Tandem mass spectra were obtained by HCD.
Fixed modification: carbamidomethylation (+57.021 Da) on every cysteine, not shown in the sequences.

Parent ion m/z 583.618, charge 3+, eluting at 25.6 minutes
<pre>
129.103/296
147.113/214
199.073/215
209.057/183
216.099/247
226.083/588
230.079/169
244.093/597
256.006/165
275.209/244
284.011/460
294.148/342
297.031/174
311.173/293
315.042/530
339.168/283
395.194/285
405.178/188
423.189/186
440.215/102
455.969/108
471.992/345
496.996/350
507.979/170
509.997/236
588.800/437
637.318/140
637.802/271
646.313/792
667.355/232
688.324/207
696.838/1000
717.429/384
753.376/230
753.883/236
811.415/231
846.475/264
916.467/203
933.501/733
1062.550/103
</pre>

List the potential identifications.
ENLTDNESENTNLKK (prob. 0.99)

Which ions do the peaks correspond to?
- 696.838: y12++
- 646.313: y11++
- 933.501: y8+
- 244.093: b2+
- 226.083: b2-H2O+
- 588.800: y10++
- 717.429: y6+
- 129.103: y1-H2O+
- 339.168: b3-H2O+
- 637.802: y11-NH3++
- 846.475: y7+
- 216.099: a2+
- 275.209: y2+
- 753.883: y13++ iso1
- 753.376: y13++
- 147.113: y1+
- 688.324: y12-NH3++
- 230.079: internal DN
- 1062.550: y9+
- 440.215: b4-H2O+